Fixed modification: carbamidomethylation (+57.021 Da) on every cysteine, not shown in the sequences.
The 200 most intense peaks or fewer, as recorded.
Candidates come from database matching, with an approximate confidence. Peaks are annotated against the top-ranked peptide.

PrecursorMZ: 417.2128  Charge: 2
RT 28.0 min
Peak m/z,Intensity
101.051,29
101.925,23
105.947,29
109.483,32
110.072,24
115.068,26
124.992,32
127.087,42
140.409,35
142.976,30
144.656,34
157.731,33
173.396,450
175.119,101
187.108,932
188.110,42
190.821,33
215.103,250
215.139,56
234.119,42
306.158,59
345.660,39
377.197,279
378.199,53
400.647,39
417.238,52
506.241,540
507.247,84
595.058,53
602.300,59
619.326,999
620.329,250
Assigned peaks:
175.119  y1 +R
306.158  y2 +M
377.197  y3 +A
506.241  y4 +E
619.326  y5 +L
215.103  b2 +DV
602.300  y5-NH3
187.108  a2
188.110  a2 isotope
378.199  y3 isotope
507.247  y4 isotope
620.329  y5 isotope
Ranking:
- DVLEAMR	0.99
Mods: none
Elemental formula: C34H60N10O12S
Calculated mass: 832.4113 Da
Precursor error: -0.3 ppm
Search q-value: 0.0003
From protein: Glycerol kinase (glpK2, A0A0D8FQZ6)
Residues whose order the peaks leave open: D1-V2

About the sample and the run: Sample origin: Ferrimicrobium acidiphilum DSM 19497. Recorded for this sample: run type: fraction series; strain: DSM 19497; material: cells; fraction: basic reverse phase fraction 05. Enzyme used for proteolysis: trypsin. The instrument in this experiment was Orbitrap Fusion; ions were fragmented by HCD.